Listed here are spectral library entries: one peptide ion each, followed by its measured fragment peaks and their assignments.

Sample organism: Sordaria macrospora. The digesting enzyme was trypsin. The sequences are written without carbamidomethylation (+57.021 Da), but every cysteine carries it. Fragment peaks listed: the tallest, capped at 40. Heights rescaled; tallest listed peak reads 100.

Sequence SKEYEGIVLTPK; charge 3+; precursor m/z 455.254
-----
- 102.053  10
- 129.102  25 = y1-H2O
- 130.050  3
- 130.086  5 = y1-NH3
- 136.076  14 = imm. Y
- 143.118  15 = internal-GI-CO
- 147.112  15 = y1
- 171.113  6 = internal-GI
- 185.164  13 = internal-IV-CO
- 197.246  3
- 213.159  13 = internal-IV
- 226.154  16 = y2-H2O
- 244.165  100 = y2
- 270.181  5 = y5-H2O 2+
- 275.103  6 = internal-EY-H2O
- 279.187  3 = y5 2+
- 293.112  5 = internal-EY
- 301.187  9
- 327.165  3 = b3-H2O
- 345.175  4 = b3
- 345.214  37 = y3
- 355.199  5
- 390.199  8
- 402.199  3
- 431.261  11
- 440.287  29 = y4-H2O
- 458.297  30 = y4
- 479.179  3 = internal-EYEG
- 508.240  9 = b4
- 513.230  8
- 539.356  13 = y5-H2O
- 557.366  73 = y5
- 635.267  3
- 676.293  12 = b6-H2O
- 694.307  40 = b6
- 727.476  12 = y7
- 779.390  4 = a7
- 789.367  3
- 807.389  20 = b7
- 1129.523  4
-----
Confidence: 99%

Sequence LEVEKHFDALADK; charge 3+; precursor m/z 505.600
-----
- 110.068  8
- 120.081  11 = imm. F
- 129.102  63 = y1-H2O
- 130.086  20 = y1-NH3
- 147.113  33 = y1
- 197.128  6
- 201.124  22 = internal-EV-CO
- 215.139  87 = a2
- 226.117  6
- 229.119  12 = internal-EV
- 231.123  16
- 240.134  21
- 243.134  55 = b2
- 262.140  31 = y2
- 300.157  5 = internal-DAL
- 333.176  24 = y3
- 446.260  7 = y4
- 476.261  15
- 517.297  25 = y5
- 522.777  18 = y9 2+
- 578.290  10 = y10-H2O 2+
- 584.283  7
- 587.296  16 = y10 2+
- 605.302  14
- 632.324  26 = y6
- 655.315  7
- 718.386  9 = b6-H2O
- 756.366  6
- 770.347  10
- 779.393  51 = y7
- 841.409  6
- 898.435  10 = y8-H2O
- 916.450  100 = y8
- 940.482  6
- 1044.551  13 = y9
- 1069.514  6
- 1126.542  7
- 1272.654  62 = y11
- 1383.680  37 = y12-H2O
- 1401.701  40 = y12
-----
Confidence: 99%

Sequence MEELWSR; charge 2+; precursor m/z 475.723
-----
- 70.064  4
- 72.081  8
- 74.060  4
- 84.045  6 = imm. E-H2O
- 84.081  5
- 86.097  23 = imm. L/I
- 102.055  7 = imm. E
- 104.053  99 = imm. M
- 110.071  4
- 129.102  7
- 136.075  4
- 147.113  3
- 158.092  4 = y1-NH3
- 170.063  9
- 175.119  19 = y1
- 188.074  37
- 196.773  4
- 197.127  4
- 215.084  3
- 233.095  75 = a2
- 244.062  4
- 245.124  5 = y2-NH3
- 259.092  6 = internal-EE
- 261.090  49 = b2
- 262.150  19 = y2
- 291.165  3
- 301.792  3
- 317.175  19
- 360.189  5
- 390.132  19 = b3
- 431.200  8 = y3-NH3
- 444.254  2
- 448.229  49 = y3
- 451.721  2
- 561.312  43 = y4
- 672.345  12 = y5-H2O
- 690.355  100 = y5
- 801.394  8 = y6-H2O
- 819.399  49 = y6
- 829.370  2
-----
Confidence: 99%

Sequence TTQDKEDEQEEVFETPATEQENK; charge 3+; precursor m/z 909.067
-----
- 203.102  5 = b2
- 258.108  3 = internal-EQ
- 259.091  4 = internal-EE
- 261.155  3 = y2
- 277.118  10 = internal-FE
- 378.165  6 = internal-FET
- 500.242  3 = y4-H2O
- 501.233  4 = y4-NH3
- 518.255  5 = y4
- 538.229  3 = b9 2+
- 602.751  9 = b10 2+
- 647.299  6 = y5
- 656.292  4 = internal-PATEQE
- 658.271  5 = b11-H2O 2+
- 658.762  3 = b11-NH3 2+
- 667.270  16 = b11 2+
- 703.321  3 = b6
- 716.814  5 = b12 2+
- 748.346  9 = y6
- 818.355  5 = b7
- 819.383  7 = y7
- 898.421  3 = y8-H2O
- 899.413  5 = y8-NH3
- 916.436  100 = y8
- 947.395  8 = b8
- 973.451  3
- 1017.483  39 = y9
- 1075.454  9 = b9
- 1128.512  7 = y10-H2O
- 1131.451  7
- 1146.534  24 = y10
- 1186.475  7 = b10-H2O
- 1204.497  6 = b10
- 1260.662  3
- 1275.576  5 = y11-H2O
- 1293.594  29 = y11
- 1333.535  16 = b11
- 1392.659  6 = y12
- 1414.579  4 = b12-H2O
- 1432.609  13 = b12
-----
Confidence: 99%